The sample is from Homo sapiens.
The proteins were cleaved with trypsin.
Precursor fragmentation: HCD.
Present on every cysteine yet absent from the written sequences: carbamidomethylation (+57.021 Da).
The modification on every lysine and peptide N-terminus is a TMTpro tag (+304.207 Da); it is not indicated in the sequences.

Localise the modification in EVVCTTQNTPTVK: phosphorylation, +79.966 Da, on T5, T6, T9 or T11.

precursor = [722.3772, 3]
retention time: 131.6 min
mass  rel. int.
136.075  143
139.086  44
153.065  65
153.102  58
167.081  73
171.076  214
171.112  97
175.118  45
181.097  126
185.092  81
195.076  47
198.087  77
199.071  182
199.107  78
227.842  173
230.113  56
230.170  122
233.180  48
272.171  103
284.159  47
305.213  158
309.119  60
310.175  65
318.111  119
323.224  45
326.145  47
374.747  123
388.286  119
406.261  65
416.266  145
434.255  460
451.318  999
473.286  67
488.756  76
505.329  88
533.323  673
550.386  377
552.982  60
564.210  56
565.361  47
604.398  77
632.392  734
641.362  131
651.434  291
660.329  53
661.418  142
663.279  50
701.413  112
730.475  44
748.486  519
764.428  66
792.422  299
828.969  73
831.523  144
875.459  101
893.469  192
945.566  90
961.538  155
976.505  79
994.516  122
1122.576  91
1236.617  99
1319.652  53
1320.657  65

The fragment evidence, y(4)^2+ at 374.747, y(3) at 651.434 and y(4) at 748.486, agrees with T9 but not with T11. Localization to T9 is in line with b(6) at 994.516, b(7) at 1122.576 and b(8) at 1236.617; localization to T6 is not. Putting the modification on T9 matches b(5) at 893.469, b(6) at 994.516 and b(8) at 1236.617; putting it on T5 does not. T9 bears the modification, and the peptide is EVVCTTQNT[Phospho]PTVK.

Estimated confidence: secure
Annotation:
- 171.112: int PT-28
- 181.097: int PT-18
- 199.107: int PT
- 230.113: int TQ
- 305.213: intact tag
- 374.747: y(4)^2+
- 406.261: a(1)
- 416.266: y(5)-98^2+
- 434.255: b(1)
- 451.318: y(1)
- 473.286: y(6)-98^2+
- 505.329: a(2)
- 533.323: b(2)
- 550.386: y(2)
- 604.398: a(3)
- 632.392: b(3)
- 651.434: y(3)
- 730.475: y(4)-18
- 748.486: y(4)
- 764.428: a(4)
- 792.422: b(4)
- 831.523: y(5)-98
- 875.459: b(5)-18
- 893.469: b(5)
- 945.566: y(6)-98
- 976.505: b(6)-18
- 994.516: b(6)
- 1122.576: b(7)
- 1236.617: b(8)
- 1319.652: b(9)-98
- 1320.657: b(9)-98 13C